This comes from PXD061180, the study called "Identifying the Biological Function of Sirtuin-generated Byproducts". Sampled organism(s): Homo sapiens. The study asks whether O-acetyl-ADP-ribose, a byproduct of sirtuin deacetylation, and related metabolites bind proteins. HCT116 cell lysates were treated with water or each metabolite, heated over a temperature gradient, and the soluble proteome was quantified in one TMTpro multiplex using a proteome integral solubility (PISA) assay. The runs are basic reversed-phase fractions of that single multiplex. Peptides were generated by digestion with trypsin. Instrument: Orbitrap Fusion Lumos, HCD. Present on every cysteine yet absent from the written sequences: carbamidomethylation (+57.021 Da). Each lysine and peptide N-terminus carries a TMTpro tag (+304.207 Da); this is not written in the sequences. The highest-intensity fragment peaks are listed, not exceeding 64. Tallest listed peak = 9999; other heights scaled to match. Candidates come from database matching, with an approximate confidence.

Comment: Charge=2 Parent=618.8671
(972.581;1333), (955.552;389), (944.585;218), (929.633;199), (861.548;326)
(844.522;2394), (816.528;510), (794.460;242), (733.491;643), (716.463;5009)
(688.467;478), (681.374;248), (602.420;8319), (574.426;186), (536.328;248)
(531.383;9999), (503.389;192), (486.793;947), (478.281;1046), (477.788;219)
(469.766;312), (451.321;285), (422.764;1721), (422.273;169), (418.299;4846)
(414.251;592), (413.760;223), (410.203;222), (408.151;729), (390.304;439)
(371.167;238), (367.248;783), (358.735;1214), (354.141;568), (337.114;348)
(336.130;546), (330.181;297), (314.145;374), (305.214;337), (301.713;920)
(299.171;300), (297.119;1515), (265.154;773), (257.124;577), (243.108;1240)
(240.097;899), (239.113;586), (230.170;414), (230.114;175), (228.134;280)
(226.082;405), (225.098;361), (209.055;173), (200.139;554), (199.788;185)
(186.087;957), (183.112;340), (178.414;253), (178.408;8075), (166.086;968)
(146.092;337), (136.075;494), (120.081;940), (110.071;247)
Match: LLANQQVF
Certainty: firm
Calculated monoisotopic mass: 1235.7199 Da
Mass error: -0.2 ppm
Bonds covered: 7 of 7
Source protein: LIM domain and actin-binding protein 1 (LIMA1, Q9UHB6)
Location: 403-410
Species: Homo sapiens
Measured neutral mass: 1235.720 Da
Termini: one end was not made by the enzyme
Fragment ions: 531.38 -> b_2, 602.42 -> b_3, 716.46 -> b_4, 418.30 -> b_1, 844.52 -> b_5, 972.58 -> b_6, 243.11 -> NQ internal, 166.09 -> y_1, 186.09 -> AN internal, 120.08 -> Imm-F, 265.15 -> y_2, 257.12 -> QQ internal, 200.14 -> QV-CO internal, 816.53 -> a_5, 688.47 -> a_4, 390.30 -> a_1, 955.55 -> b_6-NH3, 314.15 -> ANQ internal, 305.21 -> tag ion, 299.17 -> LAN internal, 228.13 -> QV internal, 371.17 -> NQQ internal, 944.59 -> a_6, 503.39 -> a_2, 574.43 -> a_3